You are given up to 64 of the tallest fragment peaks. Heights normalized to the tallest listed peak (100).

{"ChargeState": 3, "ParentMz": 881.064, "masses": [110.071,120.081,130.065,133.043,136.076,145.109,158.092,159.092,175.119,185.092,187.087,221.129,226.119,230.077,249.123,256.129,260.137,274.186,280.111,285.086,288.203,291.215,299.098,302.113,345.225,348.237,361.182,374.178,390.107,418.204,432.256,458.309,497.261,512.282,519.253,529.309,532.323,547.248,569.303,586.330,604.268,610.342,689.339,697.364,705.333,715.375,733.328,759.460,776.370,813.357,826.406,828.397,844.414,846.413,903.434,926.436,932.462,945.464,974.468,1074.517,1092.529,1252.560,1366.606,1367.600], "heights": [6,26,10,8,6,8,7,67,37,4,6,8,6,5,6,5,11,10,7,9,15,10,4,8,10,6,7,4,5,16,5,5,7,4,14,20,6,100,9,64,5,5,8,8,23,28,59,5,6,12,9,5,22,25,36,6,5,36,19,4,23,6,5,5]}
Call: [iTRAQ4plex]-DTGEWLGAWDNC[Carbamidomethyl]FTEEGPSAVR
Estimated confidence: very high, 99%
Other possibilities: none close
PTMs: an iTRAQ 4-plex tag on the N-terminus and carbamidomethylation on C12
Elemental formula: C112[13C]3H165N30[15N]O39S
Theoretical neutral mass: 2640.1673 Da
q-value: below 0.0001
From protein: NHL repeat-containing protein 3 (Nhlrc3, Q8CCH2)
Organism: Mus musculus
Order not fixed by the main ion series: W9-D10
Fragment annotation:
mz,ion
120.081,imm(F)
133.043,imm(C(cam))
145.109,whole tag
158.092,y1-NH3
159.092,imm(W)
175.119,y1
185.092,PS internal
221.129,FT-CO internal
230.077,DN internal
249.123,FT internal
256.129,PSA internal
260.137,b1
274.186,y2
302.113,WD internal
345.225,y3
361.182,b2
390.107,DNC[Carbamidomethyl] internal
418.204,b3
432.256,y4
512.282,y5-NH3
519.253,a4
529.309,y5
547.248,b4
569.303,y6-NH3
586.330,y6
697.364,y7-H2O
705.333,a5
715.375,y7
733.328,b5
826.406,y8-H2O
828.397,b6-H2O
844.414,y8
846.413,b6
903.434,b7
945.464,y9
974.468,b8
1074.517,y10-H2O
1092.529,y10
1252.560,y11
1366.606,y12
1367.600,y12 iso1

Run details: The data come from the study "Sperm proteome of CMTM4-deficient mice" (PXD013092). Taxon: Mus musculus. Recorded for this sample: material: sperm; itraq mix: Cmtm4 knockout and wild type. The protein sample was treated with trypsin for digestion. Mass spectrometer: Q Exactive.